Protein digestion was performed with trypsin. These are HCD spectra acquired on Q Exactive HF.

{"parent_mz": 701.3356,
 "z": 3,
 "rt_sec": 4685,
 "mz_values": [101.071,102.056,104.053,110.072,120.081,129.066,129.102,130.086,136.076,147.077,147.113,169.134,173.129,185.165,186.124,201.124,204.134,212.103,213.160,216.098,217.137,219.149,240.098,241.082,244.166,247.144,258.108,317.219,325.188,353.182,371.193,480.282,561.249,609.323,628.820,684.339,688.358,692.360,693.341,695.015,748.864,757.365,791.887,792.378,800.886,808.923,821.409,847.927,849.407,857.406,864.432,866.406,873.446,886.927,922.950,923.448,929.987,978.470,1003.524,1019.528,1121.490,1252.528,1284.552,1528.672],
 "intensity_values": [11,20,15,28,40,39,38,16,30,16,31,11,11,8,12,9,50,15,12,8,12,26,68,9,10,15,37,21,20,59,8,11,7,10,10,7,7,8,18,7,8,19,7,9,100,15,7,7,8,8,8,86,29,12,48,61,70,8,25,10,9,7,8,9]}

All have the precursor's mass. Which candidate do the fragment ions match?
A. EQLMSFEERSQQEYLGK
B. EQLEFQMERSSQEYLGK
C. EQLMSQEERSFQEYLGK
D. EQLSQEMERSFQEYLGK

(C)
The matched b and y ions number 11 for A, 9 for B, 13 for C and 10 for D.

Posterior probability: 99%
Explained peaks:
m/z 101.071: imm. Q
m/z 102.056: a1+
m/z 104.053: imm. M
m/z 120.081: imm. F
m/z 129.102: y1-H2O+
m/z 130.086: y1-NH3+
m/z 136.076: imm. Y
m/z 147.113: y1+
m/z 186.124: y2-H2O+
m/z 204.134: y2+
m/z 216.098: internal-SQ
m/z 240.098: b2-H2O+
m/z 241.082: b2-NH3+
m/z 258.108: b2+
m/z 317.219: y3+
m/z 353.182: b3-H2O+
m/z 371.193: b3+
m/z 480.282: y4+
m/z 609.323: y5+
m/z 628.820: y10++
m/z 684.339: y11-H2O++
m/z 693.341: y11++
m/z 757.365: y12++
m/z 791.887: y13-H2O++
m/z 792.378: y13-NH3++
m/z 800.886: y13++
m/z 857.406: y14-H2O++
m/z 866.406: y14++
m/z 922.950: y15++
m/z 923.448: y15++ isotope
m/z 978.470: y16-NH3++